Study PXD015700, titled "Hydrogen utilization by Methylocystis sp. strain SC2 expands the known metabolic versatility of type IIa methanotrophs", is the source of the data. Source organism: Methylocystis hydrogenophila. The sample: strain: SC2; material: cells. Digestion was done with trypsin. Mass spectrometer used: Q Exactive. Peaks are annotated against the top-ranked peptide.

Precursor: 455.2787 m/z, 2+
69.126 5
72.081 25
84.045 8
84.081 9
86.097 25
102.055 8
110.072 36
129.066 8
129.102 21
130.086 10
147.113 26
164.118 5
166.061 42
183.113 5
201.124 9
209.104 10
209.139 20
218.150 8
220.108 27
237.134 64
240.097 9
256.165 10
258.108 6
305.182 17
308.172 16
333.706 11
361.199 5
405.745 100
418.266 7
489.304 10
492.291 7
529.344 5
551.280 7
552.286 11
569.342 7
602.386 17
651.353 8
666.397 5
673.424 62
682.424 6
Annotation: 147.113 y1, 218.150 y2, 305.182 y3, 418.266 y4, 489.304 y5, 602.386 y6, 673.424 y7, 405.745 y8 2+, 237.134 b2, 308.172 b3, 492.291 b5, 129.102 y1-H2O, 130.086 y1-NH3, 201.124 y2-NH3, 209.139 a2, 209.104 int. HA, 256.165 int. ALA, 72.081 imm. V, 84.081 imm. K-NH3, 86.097 imm. L/I, 110.072 imm. H
Hits:
1. VHALAISAK, 0.99
PTMs: none
Molecular formula: C41H72N12O11
Calculated monoisotopic mass: 908.5444 Da
Error: -1.7 ppm
Explained intensity: 73%
Bonds covered: 8 of 8
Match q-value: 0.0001